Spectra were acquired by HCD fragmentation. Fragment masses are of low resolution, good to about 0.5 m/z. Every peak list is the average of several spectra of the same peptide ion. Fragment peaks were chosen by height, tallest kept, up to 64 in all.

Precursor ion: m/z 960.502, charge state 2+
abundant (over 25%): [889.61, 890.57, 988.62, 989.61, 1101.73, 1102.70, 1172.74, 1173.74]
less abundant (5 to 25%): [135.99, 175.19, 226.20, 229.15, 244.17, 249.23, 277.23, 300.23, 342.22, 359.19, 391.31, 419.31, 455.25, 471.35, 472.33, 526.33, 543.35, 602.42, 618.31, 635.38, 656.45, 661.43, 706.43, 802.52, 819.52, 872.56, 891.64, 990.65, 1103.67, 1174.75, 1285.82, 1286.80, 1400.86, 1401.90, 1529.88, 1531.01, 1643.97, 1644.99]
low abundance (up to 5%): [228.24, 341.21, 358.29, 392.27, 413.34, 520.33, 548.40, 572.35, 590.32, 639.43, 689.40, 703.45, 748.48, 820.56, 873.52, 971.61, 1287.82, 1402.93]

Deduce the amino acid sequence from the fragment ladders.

A precursor at m/z 960.502 with charge 2+ means a neutral mass of 1918.989 Da.

With water plus a proton (19.018) as the starting point, the y ladder from the C-terminus reads:
y1 175.19: +156.17 = R
y3 419.31: +244.12 = a gap that could be D + E, or F + P, or L/I + M, or M(+15.99) + P
y4 548.40: +129.09 = E
y5 661.43: +113.03 = L/I
y7 889.61: +228.18 = a gap that could be D + L/I, or E + V, or M + P, or N + N
y8 988.62: +99.01 = V
y9 1101.73: +113.11 = L/I
y10 1172.74: +71.01 = A
y11 1285.82: +113.08 = L/I
y12 1400.86: +115.04 = D
y13 1529.88: +129.02 = E
y14 1643.97: +114.09 = N
Remainder from the last y ion to MH+: 276.03 = a gap that could be E + F, or E + M(+15.99), or L/I + Y

b series | from N-terminus | start H+ (1.007):
b2 277.23: +276.22 = a gap that could be E + F, or E + M(+15.99), or L/I + Y
b3 391.31: +114.08 = N
b4 520.33: +129.02 = E
b5 635.38: +115.05 = D
b6 748.48: +113.10 = L/I
b7 819.52: +71.04 = A

From these steps alone: [gap 276.22]NEDLALV[gap 228.18]LE[gap 244.12]R. L stands for leucine or isoleucine, which have the same mass.

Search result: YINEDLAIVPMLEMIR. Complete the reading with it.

Gap 276.22 -> YI (276.147)
Gap 228.18 -> PM (228.093)
Gap 244.12 -> MI (244.125)
Peptide mass: 1918.990 Da (calculated).

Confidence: confident
Interpreted peaks:
  175.19 y1
  249.23 a2
  277.23 b2
  391.31 b3
  419.31 y3
  520.33 b4
  548.40 y4
  618.31 b5-NH3
  635.38 b5
  661.43 y5
  748.48 b6
  802.52 b7-NH3
  819.52 b7
  820.56 b7 iso1
  872.56 y7-NH3
  873.52 y7-NH3 iso1
  889.61 y7
  890.57 y7 iso1
  971.61 y8-NH3
  988.62 y8
  989.61 y8 iso1
  1101.73 y9
  1102.70 y9 iso1
  1172.74 y10
  1173.74 y10 iso1
  1285.82 y11
  1286.80 y11 iso1
  1400.86 y12
  1401.90 y12 iso1
  1529.88 y13
  1531.01 y13 iso1
  1643.97 y14
  1644.99 y14 iso1